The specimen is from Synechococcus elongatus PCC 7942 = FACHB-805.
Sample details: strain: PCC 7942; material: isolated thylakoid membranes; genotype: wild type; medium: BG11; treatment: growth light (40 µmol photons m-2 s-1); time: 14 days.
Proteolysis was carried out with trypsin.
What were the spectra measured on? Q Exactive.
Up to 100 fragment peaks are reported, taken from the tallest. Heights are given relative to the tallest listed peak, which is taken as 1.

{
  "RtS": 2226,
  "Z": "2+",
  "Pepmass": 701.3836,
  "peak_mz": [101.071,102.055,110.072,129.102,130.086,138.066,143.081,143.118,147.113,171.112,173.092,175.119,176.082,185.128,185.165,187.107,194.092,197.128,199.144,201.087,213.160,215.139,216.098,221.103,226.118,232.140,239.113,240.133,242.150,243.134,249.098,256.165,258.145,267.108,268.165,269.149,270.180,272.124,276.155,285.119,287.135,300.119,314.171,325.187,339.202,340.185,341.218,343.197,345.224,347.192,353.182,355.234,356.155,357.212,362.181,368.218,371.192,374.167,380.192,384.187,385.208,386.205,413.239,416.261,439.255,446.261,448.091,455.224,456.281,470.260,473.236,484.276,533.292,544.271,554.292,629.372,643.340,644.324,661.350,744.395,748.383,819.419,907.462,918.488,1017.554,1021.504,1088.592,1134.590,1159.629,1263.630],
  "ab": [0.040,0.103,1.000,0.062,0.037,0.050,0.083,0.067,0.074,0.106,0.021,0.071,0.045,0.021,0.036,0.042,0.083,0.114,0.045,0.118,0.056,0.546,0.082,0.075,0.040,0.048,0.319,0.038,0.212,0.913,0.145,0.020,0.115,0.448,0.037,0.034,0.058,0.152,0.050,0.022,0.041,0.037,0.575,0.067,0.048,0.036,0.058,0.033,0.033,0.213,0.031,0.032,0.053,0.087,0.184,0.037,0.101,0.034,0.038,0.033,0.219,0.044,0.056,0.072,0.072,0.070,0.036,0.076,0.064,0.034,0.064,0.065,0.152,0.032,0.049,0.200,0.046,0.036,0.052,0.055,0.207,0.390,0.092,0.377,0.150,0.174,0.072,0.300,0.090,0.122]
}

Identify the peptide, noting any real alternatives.
LEAAVVASQSVAEK (99%)

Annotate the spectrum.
{"b2": 243.134, "b3": 314.171, "a2": 215.139, "y8": 819.419, "y9": 918.488, "b4": 385.208, "y3": 347.192, "internal-AAV": 242.150, "y7": 748.383, "internal-EAA": 272.124, "y5": 533.292, "y10": 1017.554, "internal-EA": 201.087, "y2-H2O": 258.145, "internal-AV": 171.112, "Imm-E": 102.055, "internal-EAAV": 371.192, "y12": 1159.629, "a4": 357.212, "internal-AA": 143.081, "internal-SQ": 216.098, "y1": 147.113, "y11": 1088.592, "y4": 446.261, "internal-AV-CO": 143.118, "b5": 484.276, "a5": 456.281, "y1-H2O": 129.102, "internal-AVV": 270.180, "internal-AAVV": 341.218, "y6": 661.350, "y2": 276.155, "y6-H2O": 643.340, "internal-VV": 199.144, "internal-VASQ": 386.205, "internal-SV": 187.107, "internal-ASQ": 287.135, "Imm-Q": 101.071, "y1-NH3": 130.086, "y6-NH3": 644.324, "internal-ASQS": 374.167, "internal-EA-CO": 173.092}
Apparently also in the isolation window: HELNYDNVALGR, 2+, precursor 700.85. Ions: y1 175.119, y2 232.140, b2 267.108, y3 345.224, b3 380.192, y4 416.261, y6 629.372, y7 744.395, y8 907.462, y9 1021.504, y10 1134.590, y11 1263.630